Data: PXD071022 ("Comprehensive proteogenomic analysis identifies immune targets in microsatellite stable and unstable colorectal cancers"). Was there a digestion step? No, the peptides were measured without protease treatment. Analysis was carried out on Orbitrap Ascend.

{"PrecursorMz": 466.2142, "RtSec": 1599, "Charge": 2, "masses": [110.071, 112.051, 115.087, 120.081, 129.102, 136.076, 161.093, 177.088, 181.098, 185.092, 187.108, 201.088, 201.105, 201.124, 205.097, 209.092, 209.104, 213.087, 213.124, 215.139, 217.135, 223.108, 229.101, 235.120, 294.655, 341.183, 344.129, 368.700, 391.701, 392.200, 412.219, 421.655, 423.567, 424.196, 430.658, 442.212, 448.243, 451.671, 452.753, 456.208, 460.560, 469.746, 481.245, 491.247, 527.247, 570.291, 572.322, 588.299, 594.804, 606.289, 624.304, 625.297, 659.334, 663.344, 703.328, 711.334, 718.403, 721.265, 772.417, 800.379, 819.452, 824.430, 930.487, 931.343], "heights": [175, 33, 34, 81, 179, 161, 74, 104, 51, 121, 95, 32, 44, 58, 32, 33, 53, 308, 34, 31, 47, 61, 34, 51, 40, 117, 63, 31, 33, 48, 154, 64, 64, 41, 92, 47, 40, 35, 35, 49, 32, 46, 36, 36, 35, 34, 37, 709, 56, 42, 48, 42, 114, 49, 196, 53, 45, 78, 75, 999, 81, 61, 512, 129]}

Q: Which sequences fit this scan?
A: MPDPDKASA [99%]

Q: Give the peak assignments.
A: y2+ 177.088, a2+ 201.105, b2+ 229.101, y6++ 294.655, int PDK 341.183, b3+ 344.129, int PDKA 412.219, int DPDK 456.208, y5+ 491.247, y6-H2O+ 570.291, y6+ 588.299, int PDPDKA 624.304, y7+ 703.328, y8+ 800.379

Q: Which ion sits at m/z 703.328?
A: You are looking at y7+ at m/z 703.328, which corresponds to the last 7 residues (DPDKASA), charge 1+.

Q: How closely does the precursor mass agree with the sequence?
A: Expected m/z 466.2131; deviation +2.3 ppm.

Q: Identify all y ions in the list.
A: y2, y5, y6, y7 and y8.

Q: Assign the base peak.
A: The signal at m/z 800.379 is annotated y8+: the last 8 residues (PDPDKASA), charge 1+.